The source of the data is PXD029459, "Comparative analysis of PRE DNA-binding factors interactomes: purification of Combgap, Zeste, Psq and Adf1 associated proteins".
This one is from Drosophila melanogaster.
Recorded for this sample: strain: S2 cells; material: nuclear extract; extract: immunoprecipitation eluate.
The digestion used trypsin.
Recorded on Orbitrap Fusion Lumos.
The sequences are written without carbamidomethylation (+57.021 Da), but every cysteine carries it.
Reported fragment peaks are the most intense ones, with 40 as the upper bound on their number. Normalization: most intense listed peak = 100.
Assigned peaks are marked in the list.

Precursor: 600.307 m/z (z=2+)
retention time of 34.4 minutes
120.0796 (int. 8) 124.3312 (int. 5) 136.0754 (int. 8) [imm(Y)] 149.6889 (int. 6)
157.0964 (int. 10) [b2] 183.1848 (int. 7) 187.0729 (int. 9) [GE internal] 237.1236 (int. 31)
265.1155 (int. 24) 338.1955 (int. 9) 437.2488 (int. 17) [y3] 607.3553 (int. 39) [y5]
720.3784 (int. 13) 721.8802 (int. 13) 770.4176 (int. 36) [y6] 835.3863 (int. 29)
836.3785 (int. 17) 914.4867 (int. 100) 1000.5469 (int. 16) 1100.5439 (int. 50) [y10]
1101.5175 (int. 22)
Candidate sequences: {"VGEGSYGIVYR": "99%"}
Formula: C54H82N14O17; Theoretical neutral mass: 1198.5982 Da; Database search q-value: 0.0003; Precursor neutral mass: 1198.599 Da; Stretches of unproven order: E3-S5, G7-I8, V9-R11